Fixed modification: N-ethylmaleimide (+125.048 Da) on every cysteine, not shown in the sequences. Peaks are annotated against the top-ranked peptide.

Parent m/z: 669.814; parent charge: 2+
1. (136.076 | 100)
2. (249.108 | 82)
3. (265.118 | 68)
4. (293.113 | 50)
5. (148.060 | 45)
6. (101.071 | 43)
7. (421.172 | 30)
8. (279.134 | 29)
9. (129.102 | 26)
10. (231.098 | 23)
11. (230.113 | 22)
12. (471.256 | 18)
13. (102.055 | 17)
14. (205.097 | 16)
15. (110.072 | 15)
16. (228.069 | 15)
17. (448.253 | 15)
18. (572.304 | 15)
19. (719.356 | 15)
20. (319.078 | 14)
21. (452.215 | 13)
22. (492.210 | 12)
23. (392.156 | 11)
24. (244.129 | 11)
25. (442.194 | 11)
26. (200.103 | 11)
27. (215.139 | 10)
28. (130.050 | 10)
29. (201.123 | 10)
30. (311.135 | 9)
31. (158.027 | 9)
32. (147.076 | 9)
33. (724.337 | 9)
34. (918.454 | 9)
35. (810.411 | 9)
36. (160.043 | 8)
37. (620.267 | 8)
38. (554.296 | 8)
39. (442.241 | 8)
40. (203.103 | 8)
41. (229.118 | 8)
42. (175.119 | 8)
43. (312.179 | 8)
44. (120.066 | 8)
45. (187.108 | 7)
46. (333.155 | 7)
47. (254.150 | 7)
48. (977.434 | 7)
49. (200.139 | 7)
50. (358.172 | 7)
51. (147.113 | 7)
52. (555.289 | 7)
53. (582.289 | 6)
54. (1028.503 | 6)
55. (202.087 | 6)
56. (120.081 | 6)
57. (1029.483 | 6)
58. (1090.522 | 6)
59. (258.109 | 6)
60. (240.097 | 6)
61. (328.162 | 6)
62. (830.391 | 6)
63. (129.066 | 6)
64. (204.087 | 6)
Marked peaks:
148.060 → y1 +E
249.108 → y2 +T
719.356 → y5 +K(+114.04)DL
918.454 → y7 +AQ
293.113 → b2 +YE
421.172 → b3 +Q
492.210 → b4 +A
620.267 → b5 +Q
977.434 → b7 +K(+114.04)D
1090.522 → b8 +L
130.050 → y1-H2O
231.098 → y2-H2O
830.391 → y6-NH3
1028.503 → y8-H2O
1029.483 → y8-NH3
265.118 → a2
200.103 → int QA
201.123 → int DL-CO
215.139 → int LT
229.118 → int DL
230.113 → int EQ-CO
240.097 → int EQ-H2O
258.109 → int EQ
328.162 → int QAQ
358.172 → int K(+114.04)D
442.241 → int AQK(+114.04)
471.256 → int K(+114.04)DL
572.304 → int K(+114.04)DLT
101.071 → imm. Q
102.055 → imm. E
136.076 → imm. Y
Possible peptides:
  YEQAQK(+114.04)DLTE (confidence 99%)
Explained intensity: 66%
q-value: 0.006
Source protein: Tetratricopeptide SHNi-TPR domain-containing protein (nasp-2, O17687)
Taxon: Caenorhabditis elegans
Measured neutral mass: 1337.613 Da
Order not fixed by the main ion series: Y1-E2, K6-D7

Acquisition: The sample originates from Caenorhabditis elegans. Experimental condition: material: whole worms; genotype: wild type; time: day 5 of adulthood; extract: diGly (K-ε-GG) peptide enrichment; treatment: vector RNAi (control). Proteolytic enzyme: trypsin. Fragment spectra were generated by HCD and measured on Q Exactive HF.